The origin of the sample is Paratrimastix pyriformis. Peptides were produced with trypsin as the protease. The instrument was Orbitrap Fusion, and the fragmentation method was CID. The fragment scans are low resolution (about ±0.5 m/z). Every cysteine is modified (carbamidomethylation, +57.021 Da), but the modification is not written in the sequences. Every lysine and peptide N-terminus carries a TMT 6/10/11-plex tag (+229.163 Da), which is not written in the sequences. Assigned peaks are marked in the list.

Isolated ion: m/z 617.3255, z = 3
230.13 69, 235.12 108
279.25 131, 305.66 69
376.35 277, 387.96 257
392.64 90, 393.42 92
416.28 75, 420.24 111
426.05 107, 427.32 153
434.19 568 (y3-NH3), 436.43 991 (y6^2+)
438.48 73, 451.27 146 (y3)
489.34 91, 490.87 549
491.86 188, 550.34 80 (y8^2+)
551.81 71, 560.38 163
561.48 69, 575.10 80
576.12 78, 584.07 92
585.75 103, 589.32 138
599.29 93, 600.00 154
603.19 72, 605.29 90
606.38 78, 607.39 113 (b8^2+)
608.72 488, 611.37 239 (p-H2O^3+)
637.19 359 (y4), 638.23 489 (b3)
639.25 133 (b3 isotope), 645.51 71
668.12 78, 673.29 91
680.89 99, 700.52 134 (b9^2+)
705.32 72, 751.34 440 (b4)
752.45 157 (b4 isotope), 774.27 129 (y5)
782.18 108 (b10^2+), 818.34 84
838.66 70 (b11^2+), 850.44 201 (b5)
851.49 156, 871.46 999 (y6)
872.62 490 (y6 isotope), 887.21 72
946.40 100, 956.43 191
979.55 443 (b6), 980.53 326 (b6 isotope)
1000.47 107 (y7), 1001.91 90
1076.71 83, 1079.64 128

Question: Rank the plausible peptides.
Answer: TCFLVEPHWYIR (prob. 0.99)

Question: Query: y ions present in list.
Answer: y3, y4, y5, y6, y7 and y8.

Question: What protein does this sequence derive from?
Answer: GDP-Man:Man(3)GlcNAc(2)-PP-Dol alpha-1,2-mannosyltransferase (PAPYR_5396, A0ABQ8UI24), residues 160 to 171.

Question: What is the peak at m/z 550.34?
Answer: m/z: 550.34 | Ion: y8^2+ | Description: the last 8 residues (VEPHWYIR), charge 2+